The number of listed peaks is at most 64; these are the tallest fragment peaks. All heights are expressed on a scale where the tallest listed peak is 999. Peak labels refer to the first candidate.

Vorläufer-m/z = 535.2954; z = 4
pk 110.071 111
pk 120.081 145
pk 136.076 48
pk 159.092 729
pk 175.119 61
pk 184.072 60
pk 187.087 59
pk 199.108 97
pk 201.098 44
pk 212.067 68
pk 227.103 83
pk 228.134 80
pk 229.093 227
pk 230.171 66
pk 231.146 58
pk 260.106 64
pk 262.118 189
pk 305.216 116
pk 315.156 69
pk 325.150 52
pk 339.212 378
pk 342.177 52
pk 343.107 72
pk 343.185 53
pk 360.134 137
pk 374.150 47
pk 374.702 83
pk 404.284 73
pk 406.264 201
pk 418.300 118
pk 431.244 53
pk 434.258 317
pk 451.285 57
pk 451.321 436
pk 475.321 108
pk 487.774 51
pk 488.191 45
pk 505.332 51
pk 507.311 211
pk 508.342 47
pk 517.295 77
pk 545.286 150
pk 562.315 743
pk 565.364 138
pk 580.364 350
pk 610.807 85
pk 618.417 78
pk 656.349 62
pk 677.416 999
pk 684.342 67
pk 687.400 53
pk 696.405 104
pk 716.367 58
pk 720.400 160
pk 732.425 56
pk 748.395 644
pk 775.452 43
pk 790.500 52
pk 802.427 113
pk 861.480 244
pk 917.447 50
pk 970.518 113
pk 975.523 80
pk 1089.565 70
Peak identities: y1+ +K(tmtpro) (451.321), y2+ +E (580.364), y3+ +P (677.416), y3++ (339.212), y4+ +I (790.500), b1+ +(tmtpro)-E (434.258), b2+ +Q (562.315), b3+ +W (748.395), b4+ +L (861.480), b5+ +N (975.523), b6+ +N (1089.565), b2-NH3+ (545.286), a1+ (406.264), a3+ (720.400), internal PE-CO (199.108), internal NN-CO (201.098), internal PE (227.103), internal LN (228.134), internal NN (229.093), internal MQ (260.106), internal LNN (342.177), internal NNM (360.134), internal NMQ (374.150), internal NNMQ (488.191), imm W (159.092), intact tag (305.216)
Proposed sequence: (tmtpro)-EQWLNNMQIPEK(tmtpro)
Match confidence: very strong
Mods: a TMTpro tag on the N-terminus and a TMTpro tag on K12
Chemical formula: C83[13C]14H154N20[15N]4O27S
Calculated mass: 2137.1487 Da
Explained intensity: 68%
Bond coverage: 10 of 11
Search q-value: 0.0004
Source protein: Spectrin beta chain, non-erythrocytic 1 (SPTBN1, Q01082)
Taxon: Homo sapiens
Precursor neutral mass: 2137.152 Da

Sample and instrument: Origin (species): Homo sapiens. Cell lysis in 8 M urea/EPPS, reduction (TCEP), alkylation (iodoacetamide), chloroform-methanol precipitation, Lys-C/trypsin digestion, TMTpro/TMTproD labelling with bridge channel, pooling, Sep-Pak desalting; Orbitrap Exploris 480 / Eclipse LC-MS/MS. Sample details: material: cells. Proteolysis was carried out with trypsin. Fragmented using HCD.